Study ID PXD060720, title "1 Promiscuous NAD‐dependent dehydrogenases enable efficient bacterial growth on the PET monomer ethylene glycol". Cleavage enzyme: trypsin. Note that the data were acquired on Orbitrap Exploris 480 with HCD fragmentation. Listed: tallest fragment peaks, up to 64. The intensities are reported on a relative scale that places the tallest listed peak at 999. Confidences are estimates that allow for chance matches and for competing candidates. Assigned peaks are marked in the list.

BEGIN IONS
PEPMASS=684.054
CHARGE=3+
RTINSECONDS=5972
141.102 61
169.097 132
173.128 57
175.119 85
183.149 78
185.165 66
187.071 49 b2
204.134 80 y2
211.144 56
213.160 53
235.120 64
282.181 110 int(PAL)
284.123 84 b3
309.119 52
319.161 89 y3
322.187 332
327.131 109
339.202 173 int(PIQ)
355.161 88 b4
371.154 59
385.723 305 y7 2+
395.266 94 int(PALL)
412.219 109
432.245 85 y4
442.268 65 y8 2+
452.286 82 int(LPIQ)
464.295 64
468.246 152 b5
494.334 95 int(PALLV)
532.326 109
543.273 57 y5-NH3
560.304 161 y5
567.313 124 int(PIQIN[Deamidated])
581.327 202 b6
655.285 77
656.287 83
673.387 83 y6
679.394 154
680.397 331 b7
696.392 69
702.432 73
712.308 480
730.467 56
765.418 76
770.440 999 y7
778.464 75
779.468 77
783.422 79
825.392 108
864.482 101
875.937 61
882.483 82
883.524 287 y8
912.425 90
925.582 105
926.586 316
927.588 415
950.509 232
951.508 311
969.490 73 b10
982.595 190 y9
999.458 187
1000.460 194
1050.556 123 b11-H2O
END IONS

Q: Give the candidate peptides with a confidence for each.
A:
* ADPALLVSDSVVLPIQIN[Deamidated]GK [0.99]